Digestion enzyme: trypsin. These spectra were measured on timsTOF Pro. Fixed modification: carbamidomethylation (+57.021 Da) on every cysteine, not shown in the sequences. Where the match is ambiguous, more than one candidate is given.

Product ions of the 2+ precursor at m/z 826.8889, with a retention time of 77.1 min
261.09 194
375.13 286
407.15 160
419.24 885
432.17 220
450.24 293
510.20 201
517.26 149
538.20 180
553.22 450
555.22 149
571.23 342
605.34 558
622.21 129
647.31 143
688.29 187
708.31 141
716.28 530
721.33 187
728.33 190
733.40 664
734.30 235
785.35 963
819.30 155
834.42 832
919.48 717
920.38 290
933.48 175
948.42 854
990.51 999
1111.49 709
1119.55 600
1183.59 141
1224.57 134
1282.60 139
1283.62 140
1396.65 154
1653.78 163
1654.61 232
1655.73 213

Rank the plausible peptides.
(-17.03)-QTEQTYWQSVPFR
Est. probability: 0.99

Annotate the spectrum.
419.24  y3
553.22  b5-H2O
571.23  b5
605.34  y5
716.28  b6-H2O
733.40  y6
734.30  b6
919.48  y7
920.38  b7
1183.59  y9